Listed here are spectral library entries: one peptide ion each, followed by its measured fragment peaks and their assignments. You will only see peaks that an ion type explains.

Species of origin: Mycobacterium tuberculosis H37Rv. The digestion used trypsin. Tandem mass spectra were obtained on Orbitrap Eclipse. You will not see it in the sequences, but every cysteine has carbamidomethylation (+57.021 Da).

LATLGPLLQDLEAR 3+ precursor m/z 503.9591
603.312|100% y5+
731.371|88% y6+
357.179|80% int LQD
488.283|46% y4+
844.457|42% y7+
714.348|40% y6-NH3+
246.156|39% y2+
648.408|33% b7-H2O+
268.167|27% b3-H2O+
375.200|24% y3+
157.134|21% a2+
553.337|15% b6+
535.321|15% b6-H2O+
438.275|15% b5-H2O+
381.254|14% b4-H2O+
456.289|14% b5+
957.542|13% y8+
Confidence: 99%

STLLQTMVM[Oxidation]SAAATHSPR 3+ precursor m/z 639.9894
284.161|100% b3-H2O+
897.456|67% y9+
743.847|62% y14-NH3++
688.330|53% y13++
752.358|48% y14++
743.353|43% y14-H2O++
739.386|40% y7+
580.285|39% y5-NH3+
1044.490|37% y10+
808.899|34% y15++
980.495|31% y10-CH4SO+
522.750|31% y10++
572.283|30% y11++
668.347|30% y6+
302.171|29% b3+
656.324|22% y13-CH4SO++
359.203|22% y3+
810.420|21% y8+
175.119|21% y1+
597.311|20% y5+
Confidence: 99%